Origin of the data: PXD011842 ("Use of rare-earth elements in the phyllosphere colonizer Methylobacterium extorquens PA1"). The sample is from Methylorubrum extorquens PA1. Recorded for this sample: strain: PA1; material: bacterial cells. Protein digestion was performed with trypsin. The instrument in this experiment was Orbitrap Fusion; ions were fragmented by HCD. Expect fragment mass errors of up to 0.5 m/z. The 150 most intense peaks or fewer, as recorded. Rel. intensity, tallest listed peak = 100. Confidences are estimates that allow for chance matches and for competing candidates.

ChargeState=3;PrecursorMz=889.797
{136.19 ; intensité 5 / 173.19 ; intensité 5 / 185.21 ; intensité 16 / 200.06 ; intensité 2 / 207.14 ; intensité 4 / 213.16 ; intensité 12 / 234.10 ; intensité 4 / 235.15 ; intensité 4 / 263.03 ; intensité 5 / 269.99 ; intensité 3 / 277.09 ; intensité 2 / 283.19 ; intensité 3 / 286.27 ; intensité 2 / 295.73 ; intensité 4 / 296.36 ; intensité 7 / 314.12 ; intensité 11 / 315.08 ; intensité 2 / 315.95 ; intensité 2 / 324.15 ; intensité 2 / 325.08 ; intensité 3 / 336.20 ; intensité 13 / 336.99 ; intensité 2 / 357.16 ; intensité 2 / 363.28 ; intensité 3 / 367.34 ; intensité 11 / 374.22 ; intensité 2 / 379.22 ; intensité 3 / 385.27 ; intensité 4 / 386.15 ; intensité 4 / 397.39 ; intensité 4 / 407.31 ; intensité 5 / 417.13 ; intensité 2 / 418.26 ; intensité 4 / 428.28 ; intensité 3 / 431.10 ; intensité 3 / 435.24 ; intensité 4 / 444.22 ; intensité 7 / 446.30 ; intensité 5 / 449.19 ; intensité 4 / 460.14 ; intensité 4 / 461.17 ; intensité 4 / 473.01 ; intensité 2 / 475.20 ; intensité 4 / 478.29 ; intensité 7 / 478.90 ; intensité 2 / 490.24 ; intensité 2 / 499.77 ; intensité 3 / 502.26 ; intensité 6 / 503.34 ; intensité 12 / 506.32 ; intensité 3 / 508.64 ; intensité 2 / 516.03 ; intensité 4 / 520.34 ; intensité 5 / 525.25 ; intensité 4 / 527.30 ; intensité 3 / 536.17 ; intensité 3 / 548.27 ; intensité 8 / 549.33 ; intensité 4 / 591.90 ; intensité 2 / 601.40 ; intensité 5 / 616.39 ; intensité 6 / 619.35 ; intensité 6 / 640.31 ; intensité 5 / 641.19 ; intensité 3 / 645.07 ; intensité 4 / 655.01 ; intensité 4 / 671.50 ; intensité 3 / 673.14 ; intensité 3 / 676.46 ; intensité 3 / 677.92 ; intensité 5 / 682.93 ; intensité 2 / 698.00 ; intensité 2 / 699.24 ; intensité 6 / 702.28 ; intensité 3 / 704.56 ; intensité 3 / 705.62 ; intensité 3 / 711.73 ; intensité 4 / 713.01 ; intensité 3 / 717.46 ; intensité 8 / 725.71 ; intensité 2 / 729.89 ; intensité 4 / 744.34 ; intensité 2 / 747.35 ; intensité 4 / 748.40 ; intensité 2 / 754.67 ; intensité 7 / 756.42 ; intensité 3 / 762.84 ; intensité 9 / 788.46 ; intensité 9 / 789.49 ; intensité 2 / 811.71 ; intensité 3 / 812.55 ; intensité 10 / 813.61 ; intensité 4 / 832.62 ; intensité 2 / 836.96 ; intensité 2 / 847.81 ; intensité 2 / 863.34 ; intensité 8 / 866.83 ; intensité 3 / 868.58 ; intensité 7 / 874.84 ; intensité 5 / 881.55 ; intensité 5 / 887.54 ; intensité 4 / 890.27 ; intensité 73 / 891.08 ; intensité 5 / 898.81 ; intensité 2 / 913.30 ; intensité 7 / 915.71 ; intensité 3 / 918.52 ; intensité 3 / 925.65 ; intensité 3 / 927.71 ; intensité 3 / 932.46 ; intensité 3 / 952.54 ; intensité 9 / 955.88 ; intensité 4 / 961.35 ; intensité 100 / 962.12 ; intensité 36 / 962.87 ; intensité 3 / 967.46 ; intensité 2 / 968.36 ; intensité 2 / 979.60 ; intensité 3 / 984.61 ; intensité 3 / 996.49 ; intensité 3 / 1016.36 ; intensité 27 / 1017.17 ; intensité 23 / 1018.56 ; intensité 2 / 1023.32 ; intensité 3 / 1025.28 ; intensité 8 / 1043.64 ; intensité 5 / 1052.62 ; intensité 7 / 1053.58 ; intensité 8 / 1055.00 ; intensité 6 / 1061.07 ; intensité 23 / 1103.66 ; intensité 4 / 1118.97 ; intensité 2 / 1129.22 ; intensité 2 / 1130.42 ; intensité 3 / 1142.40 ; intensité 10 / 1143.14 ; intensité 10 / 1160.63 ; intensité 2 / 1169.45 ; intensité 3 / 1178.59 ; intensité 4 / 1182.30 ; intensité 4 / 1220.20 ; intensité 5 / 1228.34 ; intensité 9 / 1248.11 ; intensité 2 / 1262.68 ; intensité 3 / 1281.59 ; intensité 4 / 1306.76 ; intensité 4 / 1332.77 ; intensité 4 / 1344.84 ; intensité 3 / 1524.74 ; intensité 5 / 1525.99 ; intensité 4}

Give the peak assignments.
immonium Y (136.19), a2 (185.21), b2 (213.16), b3 (314.12), b4-H2O (367.34), b4 (385.27), y4 (446.30), y5 (503.34), b5 (548.27), b6-H2O (601.40), y6 (616.39), b6 (619.35), y7 (717.46), b7 (747.35), b7 M+1 (748.40), y15^2+ (762.84), y8 (788.46), y8 M+1 (789.49), y16^2+ (812.55), y17^2+ or b17-H2O^2+ (863.34), y19^2+ (961.35), y10 (996.49), y20-H2O^2+ or y20-NH3^2+ (1016.36), y11 (1053.58), y22^2+ (1142.40), y24^2+ (1228.34), y13 (1281.59), y15 (1524.74)

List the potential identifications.
LVTAYAQPVTVQDVEGAHATLGAAER
Match confidence: 0.99

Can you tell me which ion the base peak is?
m/z 961.35 corresponds to y19^2+, i.e. the last 19 residues (PVTVQDVEGAHATLGAAER), charge 2+.